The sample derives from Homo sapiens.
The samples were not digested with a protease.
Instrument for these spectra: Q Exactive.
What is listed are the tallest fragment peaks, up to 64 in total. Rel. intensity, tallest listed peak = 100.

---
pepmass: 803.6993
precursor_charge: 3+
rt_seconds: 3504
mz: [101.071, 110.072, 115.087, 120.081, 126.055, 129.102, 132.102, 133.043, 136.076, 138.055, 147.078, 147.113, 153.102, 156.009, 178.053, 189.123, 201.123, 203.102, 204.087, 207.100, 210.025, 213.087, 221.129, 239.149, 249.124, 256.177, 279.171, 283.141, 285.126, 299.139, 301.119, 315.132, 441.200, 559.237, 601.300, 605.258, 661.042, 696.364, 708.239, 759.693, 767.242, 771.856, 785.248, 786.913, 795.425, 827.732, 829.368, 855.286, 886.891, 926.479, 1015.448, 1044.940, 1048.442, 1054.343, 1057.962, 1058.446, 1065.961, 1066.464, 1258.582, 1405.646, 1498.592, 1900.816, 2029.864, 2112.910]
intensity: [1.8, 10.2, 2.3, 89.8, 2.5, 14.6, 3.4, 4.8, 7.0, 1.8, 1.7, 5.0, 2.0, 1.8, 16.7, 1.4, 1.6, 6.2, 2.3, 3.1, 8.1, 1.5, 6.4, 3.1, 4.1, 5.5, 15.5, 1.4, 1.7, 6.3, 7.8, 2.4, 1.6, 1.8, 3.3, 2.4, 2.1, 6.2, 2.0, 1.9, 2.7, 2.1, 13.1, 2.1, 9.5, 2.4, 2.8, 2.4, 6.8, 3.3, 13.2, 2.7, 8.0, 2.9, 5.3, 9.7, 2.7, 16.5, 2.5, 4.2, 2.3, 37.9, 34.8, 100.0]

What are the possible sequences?
VRPEVDVMC(cam)TAFHDNEETFL (high, 99%)

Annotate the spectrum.
110.072: immonium H
120.081: b2-NH3^2+
132.102: y1
133.043: immonium C(cam)
221.129: int. TF-CO
239.149: b2-NH3
249.124: int. TF
256.177: b2
279.171: y2
696.364: b6
771.856: b13^2+
795.425: b7
829.368: b14^2+
926.479: b8
1015.448: b17^2+
1065.961: b18^2+
1258.582: b11
1405.646: b12
1900.816: b16
2029.864: b17
2112.910: b18-H2O

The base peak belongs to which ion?
The ion b18-H2O accounts for m/z 2112.910: the first 18 residues (VRPEVDVMCTAFHDNEET), charge 1+ after loss of water.

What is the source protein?
Albumin (ALB, P02768), residues 140 to 159.

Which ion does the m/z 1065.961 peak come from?
Ion b18^2+ is the peak at m/z 1065.961: the first 18 residues (VRPEVDVMCTAFHDNEET), charge 2+.

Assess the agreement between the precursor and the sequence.
Theoretical m/z 803.6998; mass error -0.7 ppm.